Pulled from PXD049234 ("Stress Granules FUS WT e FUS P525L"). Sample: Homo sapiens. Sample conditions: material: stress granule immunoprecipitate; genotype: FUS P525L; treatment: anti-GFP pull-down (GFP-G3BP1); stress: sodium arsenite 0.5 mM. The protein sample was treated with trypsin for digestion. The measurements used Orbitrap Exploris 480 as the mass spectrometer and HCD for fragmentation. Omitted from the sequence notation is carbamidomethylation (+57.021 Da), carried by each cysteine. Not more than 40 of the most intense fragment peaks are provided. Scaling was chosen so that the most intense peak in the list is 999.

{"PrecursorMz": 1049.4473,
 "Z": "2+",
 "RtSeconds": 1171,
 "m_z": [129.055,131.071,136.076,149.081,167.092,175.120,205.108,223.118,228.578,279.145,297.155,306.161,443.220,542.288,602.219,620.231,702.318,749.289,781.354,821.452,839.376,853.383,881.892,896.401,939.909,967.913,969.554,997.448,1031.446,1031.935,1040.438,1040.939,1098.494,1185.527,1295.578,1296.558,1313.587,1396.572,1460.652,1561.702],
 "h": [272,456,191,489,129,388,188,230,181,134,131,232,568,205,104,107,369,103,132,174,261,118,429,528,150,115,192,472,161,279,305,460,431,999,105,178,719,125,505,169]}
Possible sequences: {"YGDGGSTFQSTTGHCVHMR": "99%"}
Mods: only the fixed ones | Monoisotopic mass: 2096.8793 Da | Precursor mass error: +0.4 ppm | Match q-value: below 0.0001 | Protein: Heterogeneous nuclear ribonucleoprotein H (HNRNPH1, P31943) | Protein positions: 276-294 | Precursor neutral mass: 2096.880 Da
Peak annotations: Imm-Y at 136.08, y1 at 175.12, y2 at 306.16, y3 at 443.22, y4 at 542.29, b7-H2O at 620.23, y5 at 702.32, y13^2 at 781.35, y6 at 839.38, y15^2 at 853.38, y16^2 at 881.89, y7 at 896.40, y18^2 at 967.91, y8 at 997.45, parent-H2O^2 at 1040.44, parent-NH3^2 at 1040.94, y9 at 1098.49, y10 at 1185.53, y11-H2O at 1295.58, y11-NH3 at 1296.56, y11 at 1313.59, b14 at 1396.57, y12 at 1460.65, y13 at 1561.70